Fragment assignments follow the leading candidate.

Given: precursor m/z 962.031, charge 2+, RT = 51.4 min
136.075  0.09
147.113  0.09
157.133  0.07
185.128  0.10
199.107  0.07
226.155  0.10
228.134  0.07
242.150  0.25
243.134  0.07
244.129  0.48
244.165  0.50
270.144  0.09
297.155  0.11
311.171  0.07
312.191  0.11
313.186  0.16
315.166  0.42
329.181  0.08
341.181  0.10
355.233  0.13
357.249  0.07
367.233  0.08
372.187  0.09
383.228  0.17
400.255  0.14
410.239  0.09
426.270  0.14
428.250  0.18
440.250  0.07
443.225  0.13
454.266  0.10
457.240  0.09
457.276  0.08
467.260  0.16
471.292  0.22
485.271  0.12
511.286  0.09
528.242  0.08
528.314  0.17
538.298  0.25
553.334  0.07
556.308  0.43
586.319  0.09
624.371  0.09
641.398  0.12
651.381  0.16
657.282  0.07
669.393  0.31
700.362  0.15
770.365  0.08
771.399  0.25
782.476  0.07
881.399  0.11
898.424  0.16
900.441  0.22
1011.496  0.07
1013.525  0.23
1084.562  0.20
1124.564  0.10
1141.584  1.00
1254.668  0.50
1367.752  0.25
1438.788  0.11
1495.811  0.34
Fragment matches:
* 147.113 = y1
* 485.271 = y8++
* 1084.562 = y9
* 1141.584 = y10
* 1254.668 = y11
* 1367.752 = y12
* 556.308 = b5
* 669.393 = b6
* 782.476 = b7
* 1124.564 = y10-NH3
* 538.298 = b5-H2O
* 651.381 = b6-H2O
* 528.314 = a5
* 641.398 = a6
* 341.181 = int(DKP)
* 136.075 = Y immonium
Rank 1: GIVER[+0.9840]ILGDKPFLSYSK
P(correct): 0.25
Next best: GIVER[+0.9840]IGLDKPFLSYSK - 0.15; none of these - 0.60
Measured neutral mass: 1922.047 Da

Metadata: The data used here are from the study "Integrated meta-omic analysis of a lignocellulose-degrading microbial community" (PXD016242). Sample conditions: organism: SEM1b microbial consortium (Ruminiclostridium thermocellum, Coprothermobacter proteolyticus, Methanothermobacter thermautotrophicus and others); material: cells from culture; medium: spruce cellulose medium; time: 18 h. The peptides result from digestion with trypsin. The measurements used Q Exactive as the mass spectrometer and HCD for fragmentation.